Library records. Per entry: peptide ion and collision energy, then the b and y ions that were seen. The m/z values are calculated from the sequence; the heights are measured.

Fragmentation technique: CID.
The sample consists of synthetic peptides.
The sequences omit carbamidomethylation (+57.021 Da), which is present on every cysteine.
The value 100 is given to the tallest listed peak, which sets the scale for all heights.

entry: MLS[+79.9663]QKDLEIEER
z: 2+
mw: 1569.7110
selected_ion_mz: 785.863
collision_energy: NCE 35
mass: [245.132,304.162,392.159,394.711,412.130,433.204,452.225,513.222,516.272,540.189,546.288,569.764,580.301,634.286,663.800,668.284,675.331,720.343,788.415,896.395,903.442,1025.437,1031.537,1138.521,1159.595,1267.564,1396.607]
intensity: [11,58,2,18,27,29,7,7,14,15,57,5,100,8,55,26,44,8,17,18,85,16,27,7,52,9,4]
assignment: ["b2","y2","b6++","y6++","b3","y3","y7++","b8++","y8++","b4","y4","b9++","y9++","b10++","y10++","b5","y5","y11++","y6","b7","y7","b8","y8","b9","y9","b10","b11"]

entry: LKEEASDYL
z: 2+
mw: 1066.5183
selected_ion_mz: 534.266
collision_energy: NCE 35
mass: [242.186,250.639,295.165,329.674,371.229,387.187,410.192,468.719,477.724,497.224,500.271,568.261,571.309,658.341,697.304,773.368,826.346,936.431,954.441]
intensity: [15,9,42,1,7,3,11,54,3,26,27,19,47,32,4,60,29,100,6]
assignment: ["b2","b4++","y2","b6++","b3","b7++","y3","b8++","y8++","y4","b4","y5","b5","b6","y6","b7","y7","b8","y8"]

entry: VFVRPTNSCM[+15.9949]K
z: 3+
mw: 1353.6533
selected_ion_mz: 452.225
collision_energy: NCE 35
mass: [247.144,505.231,554.766,628.300]
intensity: [10,3,100,27]
assignment: ["b2","y8++","y9++","y10++"]

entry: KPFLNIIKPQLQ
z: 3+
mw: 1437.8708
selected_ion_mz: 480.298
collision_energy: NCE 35
mass: [147.076,226.155,243.657,260.160,300.679,357.221,363.729,413.763,420.271,486.307,590.366,600.350,613.367,646.908,655.895,713.434,726.451,826.519]
intensity: [6,2,1,1,1,20,3,29,3,1,60,9,35,100,1,14,3,3]
assignment: ["y1","b2","b4++","y2","b5++","b6++","y6++","b7++","y7++","b4","b10++","b5","y5","b11++","y11++","b6","y6","b7"]

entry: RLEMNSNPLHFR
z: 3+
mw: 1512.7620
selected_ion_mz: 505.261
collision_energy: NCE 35
mass: [175.119,230.127,270.192,286.669,322.187,335.195,366.179,392.217,399.235,423.200,435.733,459.246,471.727,492.754,528.269,530.276,558.274,572.330,596.798,644.318,669.383,670.332,679.338,731.350,783.426,845.393,870.458,1055.530]
intensity: [4,7,3,2,21,73,8,15,19,8,7,77,9,1,1,18,6,20,10,32,100,34,4,22,6,48,2,5]
assignment: ["y1","y3++","b2","y4++","y2","y5++","b6++","y6++","b3","b7++","y7++","y3","b8++","y8++","b9++","b4","y9++","y4","b10++","b5","y5","b11++","y11++","b6","y6","b7","y7","b9"]

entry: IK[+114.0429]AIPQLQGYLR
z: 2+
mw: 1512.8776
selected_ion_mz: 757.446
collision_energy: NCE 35
mass: [356.229,427.266,508.288,540.350,636.346,637.403,700.904,749.430,877.489,878.546,974.542,1006.604,1087.626,1158.663,1226.689,1339.773]
intensity: [5,17,5,39,5,1,8,5,2,3,100,3,12,24,1,2]
assignment: ["b2","b3","y4","b4","y5","b5","y11++","y6","y7","b7","y8","b8","y9","y10","b10","b11"]

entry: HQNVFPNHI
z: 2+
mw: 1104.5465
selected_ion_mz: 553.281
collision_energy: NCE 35
mass: [266.125,269.161,362.182,380.168,383.204,419.204,479.236,480.257,484.751,487.733,626.305,627.325,723.357,726.393,837.400,840.436,968.495,974.459]
intensity: [16,11,5,3,3,1,30,43,7,100,40,33,2,6,25,29,7,2]
assignment: ["b2","y2","b6++","b3","y3","b7++","b4","y4","y8++","b8++","b5","y5","b6","y6","b7","y7","y8","b8"]

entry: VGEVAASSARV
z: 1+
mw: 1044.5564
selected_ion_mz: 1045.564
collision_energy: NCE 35
mass: [385.208,456.245,519.289,527.282,590.326,661.363,760.431,772.384,889.474,928.485,946.495]
intensity: [2,2,2,2,2,7,32,2,2,14,100]
assignment: ["b4","b5","y5","b6","y6","y7","y8","b9","y9","b10","y10"]

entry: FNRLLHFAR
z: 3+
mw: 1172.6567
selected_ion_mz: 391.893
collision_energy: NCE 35
mass: [175.119,197.116,209.614,246.156,262.119,265.645,322.187,393.224,418.220,456.780,464.761,500.280,513.801,530.283,531.304,643.367,644.388,781.447]
intensity: [47,1,3,31,3,100,7,2,12,20,18,3,45,82,50,5,73,4]
assignment: ["y1","y3++","b3++","y2","b2","y4++","y5++","y3","b3","y7++","b7++","b8++","y8++","y4","b4","y5","b5","b6"]

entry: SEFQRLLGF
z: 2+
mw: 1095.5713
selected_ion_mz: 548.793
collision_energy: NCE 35
mass: [166.086,217.082,223.108,336.192,364.150,367.221,381.201,437.743,440.756,449.276,466.253,492.209,605.377,648.310,733.436,761.394,874.478,880.504,931.500]
intensity: [10,11,51,11,4,1,4,17,39,6,18,4,12,9,11,27,100,27,16]
assignment: ["y1","b2","y2","y3","b3","y6++","b6++","b7++","y7++","y4","b8++","b4","y5","b5","y6","b6","b7","y7","b8"]

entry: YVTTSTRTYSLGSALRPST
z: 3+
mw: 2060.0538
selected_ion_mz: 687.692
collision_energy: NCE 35
mass: [263.139,304.150,460.251,537.267,573.336,580.783,637.325,644.373,653.314,665.836,704.881,709.352,731.405,744.870,788.426,798.921,801.412,809.415,849.444,879.463,899.968,901.510,910.463,971.505,988.542,1073.526,1160.558]
intensity: [3,12,11,3,28,3,10,8,1,8,2,3,10,13,19,4,11,1,3,100,34,11,1,6,3,2,2]
assignment: ["b2","y3","y4","b9++","y5","b10++","b11++","y6","b6","b12++","y13++","b13++","y7","b14++","y8","y15++","b15++","b7","y16++","b16++","y17++","y9","b8","b18++","y10","b9","b10"]

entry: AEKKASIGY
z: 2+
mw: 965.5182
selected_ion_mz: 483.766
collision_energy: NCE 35
mass: [182.081,201.087,239.103,319.679,329.182,352.187,364.719,383.727,393.229,439.219,448.248,457.277,510.256,528.314,615.346,638.351,728.430,766.446,785.452]
intensity: [22,20,32,1,5,6,5,100,19,30,8,9,10,29,7,37,34,54,15]
assignment: ["y1","b2","y2","y6++","b3","y3","b7++","y7++","b8++","y4","y8++","b4","y5","b5","b6","y6","b7","y7","b8"]

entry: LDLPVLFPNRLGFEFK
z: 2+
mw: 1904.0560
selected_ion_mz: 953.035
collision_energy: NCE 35
mass: [538.324,570.292,627.314,639.882,651.408,684.377,733.911,740.398,782.438,798.476,806.448,838.980,879.983,895.529,896.499,1107.595,1165.673,1254.663,1278.757,1335.778,1367.747,1466.815,1482.847,1563.868,1611.889,1758.958]
intensity: [3,2,3,1,2,3,1,2,21,3,2,100,2,2,5,31,2,20,2,1,8,2,2,3,7,2]
assignment: ["b5","y4","y5","b11++","b6","y11++","y12++","y6","y13++","b7","b14++","y14++","b15++","b8","y7","y9","b10","y10","b11","b12","y11","y12","b13","y13","b14","b15"]

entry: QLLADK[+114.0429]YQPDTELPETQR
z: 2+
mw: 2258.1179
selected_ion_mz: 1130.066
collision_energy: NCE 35
mass: [404.225,533.268,541.298,593.291,630.321,743.405,783.436,859.921,872.447,917.434,928.457,946.499,952.953,973.495,1009.495,1066.037,1074.558,1088.522,1185.575,1286.638,1313.633,1476.697,1516.728,1629.812,1718.834,1833.861,1904.898]
intensity: [7,1,2,1,85,25,2,16,7,7,2,7,9,23,4,2,15,3,100,2,18,14,4,12,6,2,1]
assignment: ["y3","y4","b5","y10++","y5","y6","b6","y13++","y7","y14++","b15++","b7","y15++","y8","y16++","y17++","b8","y9","y10","b10","y11","y12","b12","b13","y13","y14","y15"]